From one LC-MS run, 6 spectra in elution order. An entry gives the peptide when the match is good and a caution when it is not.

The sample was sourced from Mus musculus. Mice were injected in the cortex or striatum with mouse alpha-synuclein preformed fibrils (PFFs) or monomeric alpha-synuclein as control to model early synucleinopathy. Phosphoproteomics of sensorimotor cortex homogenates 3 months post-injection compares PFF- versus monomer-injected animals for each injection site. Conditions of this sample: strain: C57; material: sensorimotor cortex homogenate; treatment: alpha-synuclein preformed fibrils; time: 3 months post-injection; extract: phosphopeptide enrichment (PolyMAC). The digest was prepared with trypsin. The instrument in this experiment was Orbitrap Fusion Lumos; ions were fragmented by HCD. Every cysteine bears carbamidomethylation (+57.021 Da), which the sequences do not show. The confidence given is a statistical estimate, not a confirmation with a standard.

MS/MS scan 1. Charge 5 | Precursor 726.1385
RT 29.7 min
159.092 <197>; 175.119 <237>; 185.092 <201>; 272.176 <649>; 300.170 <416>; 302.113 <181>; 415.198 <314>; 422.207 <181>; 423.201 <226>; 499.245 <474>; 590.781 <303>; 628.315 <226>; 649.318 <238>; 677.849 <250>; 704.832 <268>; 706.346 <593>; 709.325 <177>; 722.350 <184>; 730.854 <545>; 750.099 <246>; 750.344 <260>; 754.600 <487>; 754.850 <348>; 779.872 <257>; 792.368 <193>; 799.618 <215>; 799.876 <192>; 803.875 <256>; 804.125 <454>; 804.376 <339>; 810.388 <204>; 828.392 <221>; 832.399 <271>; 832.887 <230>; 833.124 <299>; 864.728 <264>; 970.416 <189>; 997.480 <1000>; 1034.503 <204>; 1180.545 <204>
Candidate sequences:
1) IWDPTPSHT[Phospho]PAGAATPGRGDTPGHATPGHGGATSSAR | 25%
2) IWDPT[Phospho]PSHTPAGAATPGRGDTPGHATPGHGGATSSAR | 20%
3) IWDPTPSHTPAGAATPGRGDT[Phospho]PGHATPGHGGATSSAR | 15%
4) IWDPTPSHTPAGAAT[Phospho]PGRGDTPGHATPGHGGATSSAR | 15%
Ions assigned (first sequence): 159.092: imm W, 175.119: y1, 185.092: PS internal, 272.176: a2, 300.170: b2, 302.113: WD internal, 415.198: b3, 422.207: y9(2+), 423.201: TPSH internal, 499.245: y11(2+), 706.346: y8, 730.854: y16(2+), 997.480: y11

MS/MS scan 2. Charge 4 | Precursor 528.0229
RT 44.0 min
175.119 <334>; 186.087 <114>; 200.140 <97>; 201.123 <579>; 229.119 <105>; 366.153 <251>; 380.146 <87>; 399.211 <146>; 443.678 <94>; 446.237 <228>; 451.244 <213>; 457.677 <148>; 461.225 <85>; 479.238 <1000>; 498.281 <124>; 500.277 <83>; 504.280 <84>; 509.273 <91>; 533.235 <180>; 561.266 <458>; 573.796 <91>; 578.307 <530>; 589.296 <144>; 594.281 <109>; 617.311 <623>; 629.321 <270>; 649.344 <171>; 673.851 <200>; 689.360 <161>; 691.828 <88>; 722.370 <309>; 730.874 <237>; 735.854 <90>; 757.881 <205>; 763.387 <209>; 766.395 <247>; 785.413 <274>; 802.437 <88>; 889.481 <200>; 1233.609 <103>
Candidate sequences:
1) HGGGGIVANLSEQSLKDGVDR | 99%
Error: +0.7 ppm | Protein: Protein phosphatase 1 regulatory subunit 7 (Ppp1r7, Q3UM45) | Organism: Mus musculus | Stretches of unproven order: H1-G5, S14-L15, G18-D20
Ions assigned: 175.119: y1, 186.087: AN internal, 201.123: LS internal, 366.153: b5, 446.237: y4, 451.244: a6, 461.225: b6-H2O, 479.238: b6, 509.273: y9(2+), 561.266: y5, 573.796: y10(2+), 578.307: b7, 617.311: y11(2+), 649.344: b8, 673.851: y12(2+), 689.360: y6, 730.874: y13(2+), 757.881: y14-NH3(2+), 763.387: b9, 766.395: y14(2+), 785.413: y7-NH3, 889.481: y8, 1233.609: y11

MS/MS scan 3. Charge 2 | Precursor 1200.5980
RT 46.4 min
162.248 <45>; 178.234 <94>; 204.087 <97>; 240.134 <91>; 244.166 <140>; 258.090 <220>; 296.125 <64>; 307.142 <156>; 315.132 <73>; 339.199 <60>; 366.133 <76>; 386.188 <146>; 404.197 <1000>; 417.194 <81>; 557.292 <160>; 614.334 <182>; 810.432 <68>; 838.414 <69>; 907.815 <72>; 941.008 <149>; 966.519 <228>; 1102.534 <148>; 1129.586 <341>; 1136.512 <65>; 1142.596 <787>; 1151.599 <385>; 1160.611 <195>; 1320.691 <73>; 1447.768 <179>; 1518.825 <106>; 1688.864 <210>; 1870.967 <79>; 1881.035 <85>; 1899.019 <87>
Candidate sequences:
1) MERPGPGIKPGEVVATS[Phospho]PLPCK | 90%
Error: +3.0 ppm | Protein: Inositol-3-phosphate synthase 1 (Isyna1, Q9JHU9) | Organism: Mus musculus | Stretches of unproven order: M1-R3, P4-I8, P10-V14, P18-L19, C21-K22
Ions assigned: 258.090: PC internal, 307.142: y2, 386.188: y3-H2O, 404.197: y3, 417.194: b3, 614.334: y5, 810.432: b16(2+), 838.414: b8, 966.519: b9, 1151.599: prec-H3PO4(2+), 1447.768: b14, 1518.825: b15, 1688.864: b17-H3PO4, 1899.019: b19-H3PO4

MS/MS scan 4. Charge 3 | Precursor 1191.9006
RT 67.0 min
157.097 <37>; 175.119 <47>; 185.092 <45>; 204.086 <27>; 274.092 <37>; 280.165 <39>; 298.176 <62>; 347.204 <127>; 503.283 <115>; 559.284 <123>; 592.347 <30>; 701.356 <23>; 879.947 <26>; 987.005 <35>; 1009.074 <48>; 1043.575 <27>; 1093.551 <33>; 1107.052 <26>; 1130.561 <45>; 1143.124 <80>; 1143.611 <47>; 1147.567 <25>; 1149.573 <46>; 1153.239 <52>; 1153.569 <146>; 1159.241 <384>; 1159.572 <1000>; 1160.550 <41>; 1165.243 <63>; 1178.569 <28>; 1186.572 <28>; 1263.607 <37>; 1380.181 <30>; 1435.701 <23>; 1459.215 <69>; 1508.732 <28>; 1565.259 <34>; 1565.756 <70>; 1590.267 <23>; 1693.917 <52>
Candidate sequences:
1) SPLYQECLLAEAEGRPLREPGSSHLGS[Phospho]PDTAR | 80%
2) SPLYQECLLAEAEGRPLREPGSS[Phospho]HLGSPDTAR | 5%
Protein: Regulator of G-protein signaling 14 (Rgs14, P97492) | Organism: Mus musculus
Ions assigned (first sequence): 157.097: a2, 175.119: y1, 185.092: b2, 280.165: b3-H2O, 298.176: b3, 347.204: y3, 559.284: y5, 879.947: y17-H3PO4(2+), 1107.052: b19(2+), 1159.241: prec-H3PO4(3+), 1159.572: prec-H3PO4(3+) 13C, 1263.607: y13-H3PO4, 1459.215: b27-H3PO4(2+), 1565.259: b29-H3PO4(2+), 1565.756: b29-H3PO4(2+) 13C

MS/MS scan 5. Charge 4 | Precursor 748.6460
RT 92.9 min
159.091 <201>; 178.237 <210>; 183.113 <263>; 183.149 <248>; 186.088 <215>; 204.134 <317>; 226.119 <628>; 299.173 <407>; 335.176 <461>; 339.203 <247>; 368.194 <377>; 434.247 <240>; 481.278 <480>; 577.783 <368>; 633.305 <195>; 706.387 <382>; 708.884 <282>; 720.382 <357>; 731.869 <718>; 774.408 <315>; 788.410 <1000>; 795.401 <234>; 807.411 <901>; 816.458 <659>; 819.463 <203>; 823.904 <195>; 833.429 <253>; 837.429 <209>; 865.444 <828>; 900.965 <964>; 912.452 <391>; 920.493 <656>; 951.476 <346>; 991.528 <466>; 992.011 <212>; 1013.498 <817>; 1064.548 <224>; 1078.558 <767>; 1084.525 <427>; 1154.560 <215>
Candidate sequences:
1) KVADALANAAGHLDDLPGALSALSDLHAHK | 90%
Error: -0.8 ppm | Stretches of unproven order: K1-D15, P17-G18, D25-K30
Ions assigned: 186.088: AN internal, 226.119: PGA internal, 299.173: LAN internal, 339.203: LPGA internal, 708.884: y14(2+), 720.382: y6, 731.869: b15(2+), 788.410: b16(2+), 807.411: y7, 865.444: b18(2+), 900.965: b19(2+), 920.493: y8, 991.528: y9, 992.011: b21-H2O(2+), 1078.558: y10

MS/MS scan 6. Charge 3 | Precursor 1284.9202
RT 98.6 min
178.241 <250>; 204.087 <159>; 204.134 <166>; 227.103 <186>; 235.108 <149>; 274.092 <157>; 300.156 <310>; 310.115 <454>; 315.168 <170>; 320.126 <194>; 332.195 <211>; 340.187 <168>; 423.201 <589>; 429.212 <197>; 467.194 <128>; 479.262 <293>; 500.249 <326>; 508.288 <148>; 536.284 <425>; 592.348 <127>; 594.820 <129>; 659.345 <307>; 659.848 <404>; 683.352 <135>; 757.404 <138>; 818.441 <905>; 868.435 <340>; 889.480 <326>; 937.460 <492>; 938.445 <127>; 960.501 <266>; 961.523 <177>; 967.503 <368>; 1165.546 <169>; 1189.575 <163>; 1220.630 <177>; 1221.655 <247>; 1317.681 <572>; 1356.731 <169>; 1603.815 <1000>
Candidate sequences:
1) IADFGFSNEFTFGNKLDTFCGS[Phospho]PPYAAPELFQGK | 70%
2) IADFGFSNEFTFGNKLDT[Phospho]FCGSPPYAAPELFQGK | 5%
3) IADFGFS[Phospho]NEFTFGNKLDTFCGSPPYAAPELFQGK | 5%
4) IADFGFSNEFT[Phospho]FGNKLDTFCGSPPYAAPELFQGK | 5%
Protein: Serine/threonine-protein kinase MARK2 (Mark2, Q05512) | Organism: Mus musculus
Ions assigned (first sequence): 204.134: y2, 300.156: b3, 315.168: y3-NH3, 320.126: DFG internal, 332.195: y3, 340.187: PEL internal, 429.212: b4-H2O, 467.194: DFGF internal, 479.262: y4, 500.249: PPYAA internal, 592.348: y5, 659.345: y12(2+), 659.848: y12(2+) 13C, 818.441: y7, 889.480: y8, 1220.630: y11, 1317.681: y12